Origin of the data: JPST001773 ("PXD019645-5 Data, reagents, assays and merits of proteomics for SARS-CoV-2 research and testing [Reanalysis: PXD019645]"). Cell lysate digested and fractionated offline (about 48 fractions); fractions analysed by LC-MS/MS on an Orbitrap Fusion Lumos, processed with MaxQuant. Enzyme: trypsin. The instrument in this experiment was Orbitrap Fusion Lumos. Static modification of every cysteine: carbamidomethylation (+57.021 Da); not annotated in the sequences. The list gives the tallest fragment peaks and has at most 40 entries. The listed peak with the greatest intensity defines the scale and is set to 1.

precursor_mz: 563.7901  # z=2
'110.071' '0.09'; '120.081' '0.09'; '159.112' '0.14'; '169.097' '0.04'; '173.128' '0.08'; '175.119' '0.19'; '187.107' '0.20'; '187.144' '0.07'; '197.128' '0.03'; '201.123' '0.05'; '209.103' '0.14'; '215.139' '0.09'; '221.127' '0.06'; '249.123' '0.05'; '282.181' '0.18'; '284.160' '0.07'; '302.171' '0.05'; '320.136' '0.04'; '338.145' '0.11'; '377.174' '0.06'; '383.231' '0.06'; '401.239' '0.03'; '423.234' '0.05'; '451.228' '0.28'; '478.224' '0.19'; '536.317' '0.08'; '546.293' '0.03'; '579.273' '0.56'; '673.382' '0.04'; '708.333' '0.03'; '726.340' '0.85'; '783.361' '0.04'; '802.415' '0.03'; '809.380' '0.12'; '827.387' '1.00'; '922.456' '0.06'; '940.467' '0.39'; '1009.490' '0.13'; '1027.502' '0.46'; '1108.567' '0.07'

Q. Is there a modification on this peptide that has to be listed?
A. No reportable modification.

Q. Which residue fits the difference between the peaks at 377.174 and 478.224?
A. Here the gap is 101.050, a match for threonine (T) with its residue mass of 101.048.

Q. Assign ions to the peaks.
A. 175.12 y1+, 377.17 y3+, 478.22 y4+, 579.27 y5+, 726.34 y6+, 827.39 y7+, 940.47 y8+, 1027.50 y9+, 187.11 b2+, 401.24 b4+, 708.33 y6-H2O+, 809.38 y7-H2O+, 922.46 y8-H2O+, 1009.49 y9-H2O+, 169.10 b2-H2O+, 282.18 b3-H2O+, 383.23 b4-H2O+, 159.11 a2+, 173.13 internal SL-CO, 187.14 internal LT-CO, 197.13 internal LT-H2O, 201.12 internal SL, 215.14 internal LT, 221.13 internal TF-CO, 249.12 internal TF, 284.16 internal SLT-H2O, 302.17 internal SLT, 120.08 immonium F

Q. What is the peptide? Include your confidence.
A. VSLTFTTSDR
Match confidence: near certain, 99%

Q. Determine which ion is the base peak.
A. The ion at m/z 827.387 is y7+, corresponding to the last 7 residues (TFTTSDR), charge 1+.